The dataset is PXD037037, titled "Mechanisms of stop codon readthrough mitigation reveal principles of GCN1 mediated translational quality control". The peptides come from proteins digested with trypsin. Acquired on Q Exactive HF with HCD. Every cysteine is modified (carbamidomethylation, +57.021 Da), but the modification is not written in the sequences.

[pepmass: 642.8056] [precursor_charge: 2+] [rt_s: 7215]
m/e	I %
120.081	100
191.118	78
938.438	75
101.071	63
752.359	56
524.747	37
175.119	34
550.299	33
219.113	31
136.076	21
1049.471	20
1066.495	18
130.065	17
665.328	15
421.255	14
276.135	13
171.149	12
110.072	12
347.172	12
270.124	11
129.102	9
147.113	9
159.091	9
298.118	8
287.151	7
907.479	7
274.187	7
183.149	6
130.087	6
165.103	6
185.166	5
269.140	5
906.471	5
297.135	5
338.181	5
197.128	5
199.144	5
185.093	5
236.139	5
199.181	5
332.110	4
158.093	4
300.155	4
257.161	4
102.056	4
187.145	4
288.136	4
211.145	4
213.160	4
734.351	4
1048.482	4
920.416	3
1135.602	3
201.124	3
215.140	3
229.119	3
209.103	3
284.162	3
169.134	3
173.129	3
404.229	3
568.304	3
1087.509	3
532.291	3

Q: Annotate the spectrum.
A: y1 +R 175.119, y2 +V 274.187, y3 +F 421.255, y4 +E 550.299, y5 +D 665.328, y6 +S 752.359, y7 +W 938.438, y8 +Q 1066.495, b2 +AF 219.113, b3 +Q 347.172, y1-NH3 158.093, y2-NH3 257.161, y3-NH3 404.229, y4-H2O 532.291, y6-H2O 734.351, y8-H2O 1048.482, y8-NH3 1049.471, y8-H2O++ 524.747, a2 191.118, int FQ 276.135, int SDE 332.110, Imm-Q 101.071, Imm-E 102.056, Imm-F 120.081, Imm-W 159.091

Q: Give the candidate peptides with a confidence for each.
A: AFQWSDEFVR
Assignment confidence: high, 99%

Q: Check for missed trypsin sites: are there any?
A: There are none.